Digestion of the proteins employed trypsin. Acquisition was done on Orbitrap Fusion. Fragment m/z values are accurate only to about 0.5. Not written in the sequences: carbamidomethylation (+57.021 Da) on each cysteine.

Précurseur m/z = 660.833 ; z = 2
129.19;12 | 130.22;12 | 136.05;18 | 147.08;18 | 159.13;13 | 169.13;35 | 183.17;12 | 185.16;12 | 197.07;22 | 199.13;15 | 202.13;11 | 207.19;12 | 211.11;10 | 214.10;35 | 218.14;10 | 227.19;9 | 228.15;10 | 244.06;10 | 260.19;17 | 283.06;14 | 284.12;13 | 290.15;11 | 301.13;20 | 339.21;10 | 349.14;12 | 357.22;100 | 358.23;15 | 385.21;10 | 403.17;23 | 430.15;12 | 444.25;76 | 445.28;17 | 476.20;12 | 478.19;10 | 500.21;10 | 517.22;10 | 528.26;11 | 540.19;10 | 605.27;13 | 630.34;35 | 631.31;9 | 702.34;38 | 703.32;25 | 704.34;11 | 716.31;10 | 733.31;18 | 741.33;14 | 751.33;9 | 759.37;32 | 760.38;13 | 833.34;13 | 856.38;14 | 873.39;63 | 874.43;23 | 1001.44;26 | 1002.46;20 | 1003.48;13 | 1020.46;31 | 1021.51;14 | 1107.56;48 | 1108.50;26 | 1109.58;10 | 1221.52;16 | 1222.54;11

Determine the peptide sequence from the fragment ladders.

In neutral form, the 2+ precursor at m/z 660.833 has a mass of 1319.651 Da.

y series read C-terminus first; origin at water plus a proton (19.018):
y1 147.08: +128.06 = K/Q
y2 260.19: +113.11 = L/I
y3 357.22: +97.03 = P
y4 444.25: +87.03 = S
y5 630.34: +186.09 = W
y6 759.37: +129.03 = E
y7 873.39: +114.02 = N
y8 1020.46: +147.07 = F
y9 1107.56: +87.10 = S
y10 1221.52: +113.96 = N
Remaining mass between the last y ion and MH+: 99.14 = V

b-ion series, N-terminus onward, starting at 1.007 (a proton):
b2 214.10: +213.09 = a gap consistent with G + R, or N + V
b3 301.13: +87.03 = S

The matching sequence is VNSFNEWSPLK, which has a calculated mass of 1319.651 Da. Caveat: nothing in these steps tells L from I or K from Q.

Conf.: 99%
Annotated peaks: 357.22 -> y3+ | 444.25 -> y4+ | 873.39 -> y7+ | 1107.56 -> y9+ | 214.10 -> b2+ | 630.34 -> y5+ | 759.37 -> y6+ | 1020.46 -> y8+ | 1108.50 -> y9+ M+1 | 874.43 -> y7+ M+1 | 197.07 -> b2-NH3+ | 301.13 -> b3+ | 147.08 -> y1+ | 445.28 -> y4+ M+1 | 260.19 -> y2+ | 1221.52 -> y10+ | 358.23 -> y3+ M+1 | 741.33 -> y6-H2O+ | 283.06 -> b3-H2O+ | 1021.51 -> y8+ M+1 | 856.38 -> y7-NH3+ | 159.13 -> immonium W | 760.38 -> y6+ M+1 | 430.15 -> b4-H2O+ | 1222.54 -> y10+ M+1 | 339.21 -> y3-H2O+ | 631.31 -> y5+ M+1